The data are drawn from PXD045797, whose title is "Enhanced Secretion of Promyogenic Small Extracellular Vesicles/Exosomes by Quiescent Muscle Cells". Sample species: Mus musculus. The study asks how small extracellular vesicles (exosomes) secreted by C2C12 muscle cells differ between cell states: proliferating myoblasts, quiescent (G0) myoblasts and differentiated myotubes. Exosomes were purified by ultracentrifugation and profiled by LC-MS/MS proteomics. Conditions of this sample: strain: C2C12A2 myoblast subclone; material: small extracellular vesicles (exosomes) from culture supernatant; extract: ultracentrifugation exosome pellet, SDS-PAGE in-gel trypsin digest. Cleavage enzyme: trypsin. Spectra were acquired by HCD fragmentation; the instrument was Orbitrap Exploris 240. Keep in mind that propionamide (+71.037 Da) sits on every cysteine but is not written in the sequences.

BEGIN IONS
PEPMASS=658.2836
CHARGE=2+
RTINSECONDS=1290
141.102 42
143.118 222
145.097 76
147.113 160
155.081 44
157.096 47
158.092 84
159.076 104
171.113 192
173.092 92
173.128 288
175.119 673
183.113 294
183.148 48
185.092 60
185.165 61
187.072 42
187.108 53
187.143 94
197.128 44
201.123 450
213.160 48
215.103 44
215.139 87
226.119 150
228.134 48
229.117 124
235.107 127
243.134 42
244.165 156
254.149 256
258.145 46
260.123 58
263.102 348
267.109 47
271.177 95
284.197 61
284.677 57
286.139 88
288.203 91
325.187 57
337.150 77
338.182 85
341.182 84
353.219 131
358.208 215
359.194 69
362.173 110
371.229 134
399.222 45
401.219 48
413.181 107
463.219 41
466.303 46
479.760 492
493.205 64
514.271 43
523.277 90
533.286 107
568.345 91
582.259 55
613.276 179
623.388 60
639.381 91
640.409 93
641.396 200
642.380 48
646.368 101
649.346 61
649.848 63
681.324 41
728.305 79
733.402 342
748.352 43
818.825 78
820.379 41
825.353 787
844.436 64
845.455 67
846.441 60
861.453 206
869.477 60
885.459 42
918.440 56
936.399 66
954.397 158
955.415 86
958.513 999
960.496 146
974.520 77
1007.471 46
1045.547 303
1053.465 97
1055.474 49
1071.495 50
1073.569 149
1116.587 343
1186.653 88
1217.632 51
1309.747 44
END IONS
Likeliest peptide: FDVEPDTYCR (confident)
PTMs: only the fixed ones | Formula: C57H82N14O20S | Mass error: -1.8 ppm | Matched intensity: 21% | Bond coverage: 6 of 9 | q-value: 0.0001 | Precursor neutral mass: 1314.553 Da | Order taken from the database: F1-D2, T7-C9
Fragment ions: 825.35 -> y6 | 175.12 -> y1 | 263.10 -> b2 | 613.28 -> y4 | 954.40 -> y7 | 235.11 -> a2 | 362.17 -> b3 | 413.18 -> y6^2 | 1053.47 -> y8 | 158.09 -> y1-17 | 728.31 -> y5
Likely also present: VTASPQSLCALR (2+, m/z 658.85): 201.12 -> b2 | 288.20 -> y2 | 359.19 -> b4 | 533.29 -> y4 | 646.37 -> y5 | 733.40 -> y6 | 958.51 -> y8 | 1045.55 -> y9 | 1116.59 -> y10 | 1217.63 -> y11